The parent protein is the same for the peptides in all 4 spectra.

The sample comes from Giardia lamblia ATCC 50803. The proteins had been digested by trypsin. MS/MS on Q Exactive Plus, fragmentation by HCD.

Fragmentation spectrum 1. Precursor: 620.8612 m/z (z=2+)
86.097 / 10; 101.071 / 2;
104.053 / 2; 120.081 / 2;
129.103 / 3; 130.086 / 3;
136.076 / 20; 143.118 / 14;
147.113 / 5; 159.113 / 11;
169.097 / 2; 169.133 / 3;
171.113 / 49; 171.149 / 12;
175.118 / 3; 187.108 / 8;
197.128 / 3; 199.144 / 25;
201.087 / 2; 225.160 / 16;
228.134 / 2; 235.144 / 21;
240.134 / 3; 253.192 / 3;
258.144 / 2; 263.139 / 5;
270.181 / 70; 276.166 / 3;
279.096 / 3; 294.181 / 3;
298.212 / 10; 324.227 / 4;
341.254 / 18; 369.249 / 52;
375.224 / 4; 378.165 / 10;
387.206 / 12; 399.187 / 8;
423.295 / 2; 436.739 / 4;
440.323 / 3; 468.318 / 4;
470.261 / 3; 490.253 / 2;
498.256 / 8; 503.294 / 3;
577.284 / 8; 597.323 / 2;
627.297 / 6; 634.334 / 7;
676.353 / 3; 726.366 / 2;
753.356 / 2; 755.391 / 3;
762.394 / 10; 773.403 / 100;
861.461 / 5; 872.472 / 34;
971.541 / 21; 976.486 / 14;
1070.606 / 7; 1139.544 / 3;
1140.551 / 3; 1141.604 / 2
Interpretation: VAVVVPVSDVEK (confidence 0.99)
Peak identities: 129.103 = y1-H2O, 130.086 = y1-NH3, 143.118 = a2, 147.113 = y1, 159.113 = internal-VS-CO, 169.097 = internal-VS-H2O, 169.133 = internal-VP-CO, 171.113 = b2, 171.149 = internal-VV-CO, 187.108 = internal-VS, 197.128 = internal-VP, 199.144 = internal-VV, 258.144 = y2-H2O, 270.181 = b3, 298.212 = internal-VVV, 341.254 = a4, 369.249 = b4, 375.224 = y3, 387.206 = y7++, 399.187 = internal-PVSD, 436.739 = y8++, 440.323 = a5, 468.318 = b5, 490.253 = y4, 498.256 = internal-PVSDV, 577.284 = y5, 627.297 = internal-PVSDVE, 676.353 = y6, 755.391 = y7-H2O, 773.403 = y7, 872.472 = y8, 971.541 = y9, 1070.606 = y10

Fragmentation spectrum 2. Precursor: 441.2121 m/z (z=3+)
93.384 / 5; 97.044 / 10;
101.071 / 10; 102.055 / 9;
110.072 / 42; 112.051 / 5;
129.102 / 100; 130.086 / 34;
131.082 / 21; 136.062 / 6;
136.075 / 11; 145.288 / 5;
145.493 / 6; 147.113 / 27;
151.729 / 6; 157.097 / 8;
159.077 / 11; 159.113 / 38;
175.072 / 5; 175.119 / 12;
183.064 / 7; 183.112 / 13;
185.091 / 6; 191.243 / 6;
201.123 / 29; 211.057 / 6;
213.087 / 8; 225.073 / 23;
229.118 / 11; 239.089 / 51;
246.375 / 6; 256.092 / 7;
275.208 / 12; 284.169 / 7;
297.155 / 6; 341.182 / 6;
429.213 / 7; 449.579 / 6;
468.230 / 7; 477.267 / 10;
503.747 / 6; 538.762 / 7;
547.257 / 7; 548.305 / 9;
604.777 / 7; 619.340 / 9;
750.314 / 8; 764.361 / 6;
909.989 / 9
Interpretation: LDSAGDGSAASDKK (confidence 0.99)
Peak identities: 129.102 = y1-H2O, 130.086 = y1-NH3, 147.113 = y1, 201.123 = a2, 229.118 = b2, 275.208 = y2, 468.230 = y10++, 477.267 = y4, 503.747 = y11++, 547.257 = y12++, 548.305 = y5, 604.777 = y13++, 619.340 = y6

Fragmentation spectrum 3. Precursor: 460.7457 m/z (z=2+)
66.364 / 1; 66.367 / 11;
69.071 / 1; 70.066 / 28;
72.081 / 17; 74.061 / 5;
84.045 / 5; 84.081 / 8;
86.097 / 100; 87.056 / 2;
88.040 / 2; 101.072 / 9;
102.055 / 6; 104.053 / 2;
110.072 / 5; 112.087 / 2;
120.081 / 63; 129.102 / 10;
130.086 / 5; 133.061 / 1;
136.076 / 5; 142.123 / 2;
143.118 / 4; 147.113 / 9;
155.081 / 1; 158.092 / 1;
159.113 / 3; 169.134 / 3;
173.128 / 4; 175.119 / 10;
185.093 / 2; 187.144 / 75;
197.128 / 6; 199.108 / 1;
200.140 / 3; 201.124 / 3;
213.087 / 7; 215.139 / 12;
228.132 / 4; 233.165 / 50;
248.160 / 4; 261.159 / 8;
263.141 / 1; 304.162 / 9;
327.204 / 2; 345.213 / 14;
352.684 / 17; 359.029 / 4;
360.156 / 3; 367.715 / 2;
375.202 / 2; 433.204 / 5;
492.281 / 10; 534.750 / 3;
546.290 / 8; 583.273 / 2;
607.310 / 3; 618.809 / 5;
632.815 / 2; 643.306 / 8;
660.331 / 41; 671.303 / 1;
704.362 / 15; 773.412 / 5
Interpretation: FINLEER (confidence 0.99)
Peak identities: 84.045 = immonium E-H2O, 86.097 = immonium L/I, 87.056 = immonium N, 102.055 = immonium E, 112.087 = immonium R-NH3, 120.081 = immonium F, 158.092 = y1-NH3, 175.119 = y1, 200.140 = internal-IN-CO, 228.132 = internal-IN, 233.165 = a2, 261.159 = b2, 304.162 = y2, 375.202 = b3, 433.204 = y3, 546.290 = y4, 643.306 = y5-NH3, 660.331 = y5, 773.412 = y6

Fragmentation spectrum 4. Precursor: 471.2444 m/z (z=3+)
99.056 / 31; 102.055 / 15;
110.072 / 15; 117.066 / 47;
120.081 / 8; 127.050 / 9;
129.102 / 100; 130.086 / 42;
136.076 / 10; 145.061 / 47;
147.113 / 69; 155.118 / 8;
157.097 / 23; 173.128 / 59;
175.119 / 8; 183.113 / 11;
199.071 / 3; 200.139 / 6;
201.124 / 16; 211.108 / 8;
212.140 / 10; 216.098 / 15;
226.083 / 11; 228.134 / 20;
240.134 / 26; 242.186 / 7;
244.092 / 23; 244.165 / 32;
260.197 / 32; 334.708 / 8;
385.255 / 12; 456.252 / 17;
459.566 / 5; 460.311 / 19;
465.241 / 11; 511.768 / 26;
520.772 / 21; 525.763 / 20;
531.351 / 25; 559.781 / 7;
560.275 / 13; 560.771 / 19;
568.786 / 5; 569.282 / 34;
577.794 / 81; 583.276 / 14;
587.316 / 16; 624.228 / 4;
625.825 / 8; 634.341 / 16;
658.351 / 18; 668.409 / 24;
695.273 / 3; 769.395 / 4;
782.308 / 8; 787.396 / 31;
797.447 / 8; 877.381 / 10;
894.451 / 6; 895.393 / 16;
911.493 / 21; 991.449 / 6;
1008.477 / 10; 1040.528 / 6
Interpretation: GSLNENEHASILK (confidence 0.99)
Peak identities: 102.055 = immonium E, 110.072 = immonium H, 117.066 = a2, 127.050 = b2-H2O, 129.102 = y1-H2O, 130.086 = y1-NH3, 145.061 = b2, 147.113 = y1, 173.128 = internal-SL-CO, 183.113 = internal-SL-H2O, 200.139 = internal-LN-CO, 201.124 = internal-SL, 216.098 = internal-NE-CO, 226.083 = internal-NE-H2O, 228.134 = internal-LN, 240.134 = b3-H2O, 242.186 = y2-H2O, 244.092 = internal-NE, 260.197 = y2, 334.708 = y6++, 456.252 = y8++, 460.311 = y4, 465.241 = prec-H2O+++, 511.768 = y9-H2O++, 520.772 = y9++, 531.351 = y5, 568.786 = y10-H2O++, 569.282 = y10-NH3++, 577.794 = y10++, 625.825 = y11-NH3++, 634.341 = y11++, 668.409 = y6, 797.447 = y7, 911.493 = y8, 1040.528 = y9

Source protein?
Uncharacterized protein (GL50803_0021628, A8BHN6, Giardia intestinalis).

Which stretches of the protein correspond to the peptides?
VAVVVPVSDVEK (191-202), FINLEER (221-227), LDSAGDGSAASDKK (238-251), GSLNENEHASILK (319-331).

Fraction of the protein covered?
Of 383 residues, they cover 46 (12%).